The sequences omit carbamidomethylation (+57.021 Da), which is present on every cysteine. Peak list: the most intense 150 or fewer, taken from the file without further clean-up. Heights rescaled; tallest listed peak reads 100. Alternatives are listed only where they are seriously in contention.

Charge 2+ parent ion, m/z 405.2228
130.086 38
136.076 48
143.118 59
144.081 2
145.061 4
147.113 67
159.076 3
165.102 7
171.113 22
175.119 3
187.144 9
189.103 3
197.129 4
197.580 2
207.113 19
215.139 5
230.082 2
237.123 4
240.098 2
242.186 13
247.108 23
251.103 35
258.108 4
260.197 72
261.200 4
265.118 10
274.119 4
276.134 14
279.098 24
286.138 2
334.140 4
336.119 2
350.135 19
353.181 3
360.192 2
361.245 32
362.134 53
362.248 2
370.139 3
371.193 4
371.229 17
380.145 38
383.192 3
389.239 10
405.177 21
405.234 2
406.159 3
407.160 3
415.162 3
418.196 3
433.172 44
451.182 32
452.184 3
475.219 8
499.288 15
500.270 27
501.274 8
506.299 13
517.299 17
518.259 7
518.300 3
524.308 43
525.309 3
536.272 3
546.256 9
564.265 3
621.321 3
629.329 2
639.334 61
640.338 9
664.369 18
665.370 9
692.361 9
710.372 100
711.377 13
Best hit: VADYTLK
Chance of being right: 99%
Modifications: none
Molecular formula: C37H60N8O12
Monoisotopic mass: 808.4331 Da
Error: -2.5 ppm
Explained intensity: 73%
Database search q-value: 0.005
Order not shown by the fragments: none
Annotation:
* 147.113 = y1
* 260.197 = y2
* 361.245 = y3
* 524.308 = y4
* 639.334 = y5
* 710.372 = y6
* 171.113 = b2
* 286.138 = b3
* 130.086 = y1-NH3
* 242.186 = y2-H2O
* 506.299 = y4-H2O
* 621.321 = y5-H2O
* 692.361 = y6-H2O
* 143.118 = a2
* 187.144 = TL-CO internal
* 197.129 = TL-H2O internal
* 215.139 = TL internal
* 237.123 = YT-CO internal
* 247.108 = YT-H2O internal
* 251.103 = DY-CO internal
* 265.118 = YT internal
* 279.098 = DY internal
* 350.135 = ADY internal
* 362.134 = DYT-H2O internal
* 380.145 = DYT internal
* 451.182 = ADYT internal
* 136.076 = Y immonium
* 261.200 = y2 M+1
* 362.248 = y3 M+1
* 452.184 = ADYT internal M+1
* 525.309 = y4 M+1
* 640.338 = y5 M+1
* 711.377 = y6 M+1

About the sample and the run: Sample species: Cajanus cajan. Recorded for this sample: material: leaf. Enzyme: trypsin. Instrument = Q Exactive HF.